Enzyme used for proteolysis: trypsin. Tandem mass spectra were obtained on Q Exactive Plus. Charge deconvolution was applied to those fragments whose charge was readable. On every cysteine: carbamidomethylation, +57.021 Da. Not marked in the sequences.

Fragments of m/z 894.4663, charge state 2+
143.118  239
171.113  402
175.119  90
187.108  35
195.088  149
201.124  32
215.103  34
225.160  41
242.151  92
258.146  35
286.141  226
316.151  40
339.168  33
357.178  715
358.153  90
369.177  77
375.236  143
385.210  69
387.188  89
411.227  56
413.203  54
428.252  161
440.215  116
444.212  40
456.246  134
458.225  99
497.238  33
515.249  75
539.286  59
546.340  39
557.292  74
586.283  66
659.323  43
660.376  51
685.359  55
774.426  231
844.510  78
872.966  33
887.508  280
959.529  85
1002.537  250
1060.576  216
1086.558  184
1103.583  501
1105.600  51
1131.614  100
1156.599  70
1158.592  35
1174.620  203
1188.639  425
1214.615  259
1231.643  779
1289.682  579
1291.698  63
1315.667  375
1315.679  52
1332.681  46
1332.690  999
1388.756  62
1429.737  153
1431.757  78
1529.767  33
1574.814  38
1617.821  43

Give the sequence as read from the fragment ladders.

The 2+ precursor ion, m/z 894.4663, has neutral mass 1786.918 Da.

Reading from the C-terminal end, the y series starts at water plus a proton (19.018):
y1 175.119: +156.101 = R
y3 375.236: +200.117 = a gap, perhaps L/I + S, or T + V
y4 546.340: +171.104 = K(+43.01)
y5 660.376: +114.036 = N
y6 774.426: +114.050 = N
y7 887.508: +113.082 = L/I
y8 1002.537: +115.029 = D
y9 1103.583: +101.046 = T
y10 1174.620: +71.037 = A
y11 1231.643: +57.023 = G
y12 1332.690: +101.047 = T
y13 1431.757: +99.067 = V
y ion 1617.821: +186.064 = a gap, perhaps W, or A + D, or E + G
Interval from the last y ion to the full peptide (MH+): 170.10 = a gap, perhaps A + V, or G + L/I

b-ion ladder, read starting at the N-terminus, from a single proton (1.007):
b2 171.113: +170.106 = a gap, perhaps A + V, or G + L/I
b3 242.151: +71.038 = A
b4 357.178: +115.027 = D
b5 456.246: +99.068 = V
b6 557.292: +101.046 = T
b ion 685.359: +128.067 = a gap, perhaps Q, or A + G

Together the steps give [170.106 Da]ADVTGATDLNNK(carb)[200.117 Da]R, with each open stretch written as its mass. L = Leu or Ile.

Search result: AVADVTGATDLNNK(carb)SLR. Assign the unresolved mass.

AV accounts for the 170.106 gap (calc. 170.106).
SL accounts for the 200.117 gap (calc. 200.116).
Peptide mass: 1786.917 Da (calculated).

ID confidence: highly likely
Marked peaks: 1332.690 (y12); 1231.643 (y11); 357.178 (b4); 1103.583 (y9); 171.113 (b2); 1315.667 (y12-17); 887.508 (y7); 1214.615 (y11-17); 1002.537 (y8); 143.118 (a2); 774.426 (y6); 286.141 (int VAD); 1174.620 (y10); 1086.558 (y9-17); 428.252 (a5); 375.236 (y3); 456.246 (b5); 242.151 (b3); 175.119 (y1); 387.188 (int ADVT); 1431.757 (y13); 557.292 (b6); 385.210 (int VADV); 539.286 (b6-18); 685.359 (b8); 660.376 (y5); 1617.821 (y15); 444.212 (int TDLN); 316.151 (int DVT); 546.340 (y4); 258.146 (int VTG); 187.108 (int DV-28); 215.103 (int DV); 1529.767 (y14-17); 339.168 (b4-18); 201.124 (int VT)